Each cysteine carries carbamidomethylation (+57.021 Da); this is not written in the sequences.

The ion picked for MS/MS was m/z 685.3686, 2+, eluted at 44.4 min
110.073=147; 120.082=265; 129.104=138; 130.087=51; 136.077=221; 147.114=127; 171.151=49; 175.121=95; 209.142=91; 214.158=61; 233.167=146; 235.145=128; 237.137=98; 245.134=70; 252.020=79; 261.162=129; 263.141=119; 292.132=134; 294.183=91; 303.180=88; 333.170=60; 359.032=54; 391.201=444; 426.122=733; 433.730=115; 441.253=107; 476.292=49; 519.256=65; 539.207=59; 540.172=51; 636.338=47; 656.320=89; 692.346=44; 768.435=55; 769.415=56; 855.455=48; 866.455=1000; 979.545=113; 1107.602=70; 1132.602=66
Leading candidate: VYQIPIHSEQR, almost certain, 99%
Mods: none
Elemental formula: C61H96N18O18
Matched intensity: 52%
Bonds covered: 7 of 10
Source protein: Zinc phosphodiesterase ELAC protein 2 (ELAC2, Q9BQ52)
Location: 180-190
Measured neutral mass: 1368.723 Da
Order not shown by the fragments: V1-Y2, P5-I6, S8-E9
Peak annotations: [(866.455, "y7"), (391.201, "b3"), (136.077, "imm(Y)"), (110.073, "imm(H)"), (292.132, "internal YQ"), (235.145, "a2"), (263.141, "b2"), (433.730, "y7²⁺"), (979.545, "y8"), (175.121, "y1"), (656.320, "y5"), (303.180, "y2"), (1107.602, "y9"), (245.134, "b2-H2O"), (519.256, "y4"), (692.346, "internal PIHSEQ")]

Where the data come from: Organism of origin: Homo sapiens. Fragmentation used: HCD.